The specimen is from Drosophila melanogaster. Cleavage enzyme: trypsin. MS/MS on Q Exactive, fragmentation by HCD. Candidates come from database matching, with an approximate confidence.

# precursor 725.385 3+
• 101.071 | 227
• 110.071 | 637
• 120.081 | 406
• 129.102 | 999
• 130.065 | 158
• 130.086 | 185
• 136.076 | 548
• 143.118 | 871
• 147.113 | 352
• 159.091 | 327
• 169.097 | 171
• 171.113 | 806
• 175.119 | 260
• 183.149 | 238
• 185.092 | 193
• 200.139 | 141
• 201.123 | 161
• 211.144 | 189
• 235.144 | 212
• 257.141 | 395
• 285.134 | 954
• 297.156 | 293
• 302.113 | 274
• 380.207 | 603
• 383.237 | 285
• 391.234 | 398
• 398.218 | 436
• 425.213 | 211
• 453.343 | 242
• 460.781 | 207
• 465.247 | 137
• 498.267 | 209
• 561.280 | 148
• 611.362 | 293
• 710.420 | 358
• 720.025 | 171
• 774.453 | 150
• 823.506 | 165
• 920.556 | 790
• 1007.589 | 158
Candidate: GLSPAQQWANNSPLVLDHVK
Posterior probability: 0.90
Runners-up: nothing close
Elemental formula: C97H152N28O29; Monoisotopic mass: 2173.1280 Da; Matched intensity: 59%; Bond coverage: 8 of 19; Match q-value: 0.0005; From protein: Coatomer subunit alpha (alphaCOP, O77285); Location: 923-942; Observed mass: 2173.133 Da; Residues whose order the peaks leave open: G1-L2, S3-N11, V15-L16, H18-V19
Peak identities: y1 (147.113), y3 (383.237), y4 (498.267), y6 (710.420), y7 (823.506), y8 (920.556), y8++ (460.781), y9 (1007.589), b2 (171.113), y1-H2O (129.102), y1-NH3 (130.086), a2 (143.118), PA internal (169.097), PL-CO internal (183.149), SP internal (185.092), LS internal (201.123), PL internal (211.144), PAQ internal (297.156), PAQQ internal (425.213), VLDH internal (465.247), imm. Q (101.071), imm. H (110.071), imm. W (159.091)